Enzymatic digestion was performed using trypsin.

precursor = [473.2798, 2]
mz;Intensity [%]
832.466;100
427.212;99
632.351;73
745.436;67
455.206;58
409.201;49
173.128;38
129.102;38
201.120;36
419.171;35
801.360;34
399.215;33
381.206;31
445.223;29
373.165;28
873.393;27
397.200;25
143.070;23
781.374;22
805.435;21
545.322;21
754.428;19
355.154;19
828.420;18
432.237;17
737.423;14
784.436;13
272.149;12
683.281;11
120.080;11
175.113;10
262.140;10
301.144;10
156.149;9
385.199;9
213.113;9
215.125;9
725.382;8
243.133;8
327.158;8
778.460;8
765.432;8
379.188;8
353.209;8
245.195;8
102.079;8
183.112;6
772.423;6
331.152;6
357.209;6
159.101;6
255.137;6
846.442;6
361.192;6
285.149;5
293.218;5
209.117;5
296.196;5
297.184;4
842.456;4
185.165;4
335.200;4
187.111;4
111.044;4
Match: ISLSIAWR
Probability correct: 0.99
Chemical formula: C44H72N12O11
Theoretical neutral mass: 944.5444 Da
Error: +0.7 ppm
Explained intensity: 30%
Cleavages seen: 6 of 7
Residues the ladder does not order: W7-R8
Fragment matches:
m/z 361.192: y2
m/z 432.237: y3
m/z 545.322: y4
m/z 632.351: y5
m/z 745.436: y6
m/z 832.466: y7
m/z 201.120: b2
m/z 183.112: b2-18
m/z 296.196: b3-18
m/z 173.128: a2